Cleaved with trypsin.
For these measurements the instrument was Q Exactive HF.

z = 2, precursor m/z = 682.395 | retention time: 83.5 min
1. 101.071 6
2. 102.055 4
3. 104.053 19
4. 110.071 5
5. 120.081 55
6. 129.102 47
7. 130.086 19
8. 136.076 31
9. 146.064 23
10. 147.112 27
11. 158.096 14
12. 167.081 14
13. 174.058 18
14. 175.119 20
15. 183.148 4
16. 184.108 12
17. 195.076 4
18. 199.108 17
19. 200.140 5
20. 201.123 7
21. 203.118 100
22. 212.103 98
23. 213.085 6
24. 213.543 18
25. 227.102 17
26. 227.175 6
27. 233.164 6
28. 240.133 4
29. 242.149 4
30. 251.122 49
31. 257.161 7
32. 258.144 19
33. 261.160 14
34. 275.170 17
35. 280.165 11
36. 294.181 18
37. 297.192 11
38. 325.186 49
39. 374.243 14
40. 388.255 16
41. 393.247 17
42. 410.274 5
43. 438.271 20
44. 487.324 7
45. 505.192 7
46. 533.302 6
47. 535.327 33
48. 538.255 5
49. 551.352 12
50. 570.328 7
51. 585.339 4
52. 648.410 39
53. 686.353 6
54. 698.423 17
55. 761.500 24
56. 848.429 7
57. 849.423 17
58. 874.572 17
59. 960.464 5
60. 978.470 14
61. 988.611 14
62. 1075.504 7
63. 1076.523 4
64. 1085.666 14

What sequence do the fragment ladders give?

In neutral form, the 2+ precursor at m/z 682.395 has a mass of 1362.775 Da.

y ladder from the C-terminus, baseline water + proton = 19.018:
y1 147.112: +128.094 = K
y2 275.170: +128.058 = Q
y3 388.255: +113.085 = L/I
y4 535.327: +147.072 = F
y5 648.410: +113.083 = L/I
y6 761.500: +113.090 = L/I
y7 874.572: +113.072 = L/I
y8 988.611: +114.039 = N
y9 1085.666: +97.055 = P
MH+ exceeds the last y ion by 278.12, corresponding to a gap consistent with F + M

The steps fix <gap 278.12>PNLLLFLQK, where a mass stands for residues that they leave open. L = Leu or Ile.

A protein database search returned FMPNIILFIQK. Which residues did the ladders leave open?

278.12: FM, 278.109 by calculation
Its calculated mass is 1362.773 Da, and the precursor gives 1362.775.

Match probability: 0.99
Matched peaks: 101.071: immonium Q, 104.053: immonium M, 120.081: immonium F, 129.102: y1-H2O, 130.086: y1-NH3, 147.112: y1, 251.122: a2, 257.161: y2-H2O, 258.144: y2-NH3, 275.170: y2, 325.186: int(PNI), 374.243: int(ILF), 388.255: y3, 438.271: int(PNII), 487.324: int(IILF), 535.327: y4, 551.352: int(PNIIL), 648.410: y5, 698.423: int(PNIILF), 761.500: y6, 874.572: y7, 988.611: y8, 1085.666: y9